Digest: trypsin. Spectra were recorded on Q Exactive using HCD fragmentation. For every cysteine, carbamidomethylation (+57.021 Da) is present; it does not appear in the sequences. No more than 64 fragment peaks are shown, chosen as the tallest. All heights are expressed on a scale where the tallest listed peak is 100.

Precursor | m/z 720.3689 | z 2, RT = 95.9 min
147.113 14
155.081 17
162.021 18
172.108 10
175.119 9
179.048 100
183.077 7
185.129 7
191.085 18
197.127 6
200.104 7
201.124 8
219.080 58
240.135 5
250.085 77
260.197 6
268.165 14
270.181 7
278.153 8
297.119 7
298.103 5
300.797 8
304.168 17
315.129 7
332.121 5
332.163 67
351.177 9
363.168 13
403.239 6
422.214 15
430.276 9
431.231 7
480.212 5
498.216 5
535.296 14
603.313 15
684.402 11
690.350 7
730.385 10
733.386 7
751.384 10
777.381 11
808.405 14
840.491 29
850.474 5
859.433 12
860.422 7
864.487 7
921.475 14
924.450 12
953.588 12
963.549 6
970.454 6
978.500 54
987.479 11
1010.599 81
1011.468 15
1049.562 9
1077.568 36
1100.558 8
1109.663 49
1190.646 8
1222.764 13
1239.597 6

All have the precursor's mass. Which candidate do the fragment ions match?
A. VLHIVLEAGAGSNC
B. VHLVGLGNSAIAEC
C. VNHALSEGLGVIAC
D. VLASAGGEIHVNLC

C - VNHALSEGLGVIAC. How many b and y ions does each candidate match? 1 for A, 1 for B, 12 for C and 1 for D.

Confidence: near certain
Assigned peaks: 179.048 [y(1)] | 250.085 [y(2)] | 270.181 [int(LGV)] | 351.177 [b(3)] | 363.168 [y(3)] | 422.214 [b(4)] | 535.296 [b(5)] | 751.384 [b(7)] | 808.405 [b(8)] | 921.475 [b(9)] | 978.500 [b(10)] | 1077.568 [b(11)] | 1190.646 [b(12)]